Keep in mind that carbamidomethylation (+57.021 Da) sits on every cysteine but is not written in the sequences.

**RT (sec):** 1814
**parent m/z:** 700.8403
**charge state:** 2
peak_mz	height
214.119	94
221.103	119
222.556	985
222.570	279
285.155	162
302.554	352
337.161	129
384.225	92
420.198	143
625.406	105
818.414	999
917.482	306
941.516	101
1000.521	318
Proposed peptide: GAAHM(+15.99)VPYAQPSR (90%)
Mods: oxidation on M5
Precursor error: -0.4 ppm
Explained intensity: 45%
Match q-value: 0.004
Observed mass: 1399.666 Da
Order not fixed by the main ion series: G1-H4, P7-R13
Peak assignments:
818.414: y7
1000.521: y9-64
917.482: y8
420.198: b5-64
337.161: b4

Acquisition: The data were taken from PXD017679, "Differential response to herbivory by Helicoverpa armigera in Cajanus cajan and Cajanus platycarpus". Source species: Cajanus cajan. Experimental condition: material: leaf. The enzyme used for digestion was trypsin. Measurements were performed with Q Exactive HF as the instrument.